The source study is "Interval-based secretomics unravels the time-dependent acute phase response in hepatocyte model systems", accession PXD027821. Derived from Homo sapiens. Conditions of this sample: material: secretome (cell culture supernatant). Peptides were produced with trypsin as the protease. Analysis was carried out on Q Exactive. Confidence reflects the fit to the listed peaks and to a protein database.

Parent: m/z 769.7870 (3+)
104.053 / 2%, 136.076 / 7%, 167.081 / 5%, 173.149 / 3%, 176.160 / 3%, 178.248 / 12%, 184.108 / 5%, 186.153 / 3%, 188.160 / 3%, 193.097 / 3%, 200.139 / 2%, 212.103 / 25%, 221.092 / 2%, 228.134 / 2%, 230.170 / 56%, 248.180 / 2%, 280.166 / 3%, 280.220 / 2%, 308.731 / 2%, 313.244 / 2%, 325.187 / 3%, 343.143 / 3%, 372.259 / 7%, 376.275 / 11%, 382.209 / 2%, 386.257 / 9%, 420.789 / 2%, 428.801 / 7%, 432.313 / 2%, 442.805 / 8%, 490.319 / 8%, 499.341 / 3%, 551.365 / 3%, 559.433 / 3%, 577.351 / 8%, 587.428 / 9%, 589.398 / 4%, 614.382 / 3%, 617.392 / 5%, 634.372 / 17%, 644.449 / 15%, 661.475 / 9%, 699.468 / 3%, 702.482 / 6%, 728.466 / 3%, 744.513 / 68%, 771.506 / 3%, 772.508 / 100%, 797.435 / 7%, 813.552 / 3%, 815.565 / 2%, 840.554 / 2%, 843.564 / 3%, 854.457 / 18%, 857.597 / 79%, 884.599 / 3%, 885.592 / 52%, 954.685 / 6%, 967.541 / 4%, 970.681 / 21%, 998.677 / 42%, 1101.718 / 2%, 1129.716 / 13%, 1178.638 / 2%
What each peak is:
376.28 y1
490.32 y2
577.35 y3
634.37 y4
797.44 y5
854.46 y6
967.54 y7
1178.64 y9
587.43 b1
644.45 b2
772.51 b3
885.59 b4
998.68 b5
1129.72 b6
559.43 a1
744.51 a3
857.60 a4
970.68 a5
1101.72 a6
184.11 internal PN-CO
193.10 internal GY-CO
200.14 internal NI-CO
212.10 internal PN
221.09 internal GY
228.13 internal NI
325.19 internal PNI
343.14 internal MPN
382.21 internal PNIG
104.05 M immonium
136.08 Y immonium
230.17 tag ion
Call: (tmt)-K(tmt)GQILMPNIGYGSNK(tmt)
Assignment confidence: 0.99
Mods: a TMT 6/10/11-plex tag on the N-terminus, a TMT 6/10/11-plex tag on K1 and a TMT 6/10/11-plex tag on K15; Calculated monoisotopic mass: 2306.3389 Da; Precursor mass error: +0.1 ppm; Matched intensity: 81%; Bond coverage: 13 of 14; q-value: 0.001; Taxon: Homo sapiens; Specificity: one end was not made by the enzyme; Order not fixed by the main ion series: P7-N8